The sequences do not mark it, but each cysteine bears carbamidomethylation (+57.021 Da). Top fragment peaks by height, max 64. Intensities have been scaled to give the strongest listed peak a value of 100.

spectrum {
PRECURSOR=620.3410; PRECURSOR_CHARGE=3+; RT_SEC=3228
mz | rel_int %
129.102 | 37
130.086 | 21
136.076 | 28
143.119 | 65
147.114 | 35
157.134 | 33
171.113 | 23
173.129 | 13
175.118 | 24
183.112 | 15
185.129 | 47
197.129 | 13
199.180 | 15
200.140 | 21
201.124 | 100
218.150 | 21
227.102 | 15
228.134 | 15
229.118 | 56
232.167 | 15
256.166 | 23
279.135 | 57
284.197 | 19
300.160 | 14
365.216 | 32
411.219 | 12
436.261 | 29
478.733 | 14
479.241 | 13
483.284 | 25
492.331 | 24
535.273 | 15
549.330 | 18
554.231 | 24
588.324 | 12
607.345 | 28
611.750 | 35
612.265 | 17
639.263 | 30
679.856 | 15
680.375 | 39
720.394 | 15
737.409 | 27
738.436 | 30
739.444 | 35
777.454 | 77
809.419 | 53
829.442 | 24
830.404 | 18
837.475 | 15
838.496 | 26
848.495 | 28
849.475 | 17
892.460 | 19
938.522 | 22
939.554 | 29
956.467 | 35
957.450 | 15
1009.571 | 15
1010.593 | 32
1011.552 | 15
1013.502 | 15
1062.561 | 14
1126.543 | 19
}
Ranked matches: unassigned
Measured neutral mass: 1858.001 Da

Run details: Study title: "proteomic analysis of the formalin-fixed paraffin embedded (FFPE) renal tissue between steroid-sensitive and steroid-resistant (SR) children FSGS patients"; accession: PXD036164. The biological source of the sample is Homo sapiens. Digested with trypsin. The instrument was Q Exactive HF, and the fragmentation method was HCD.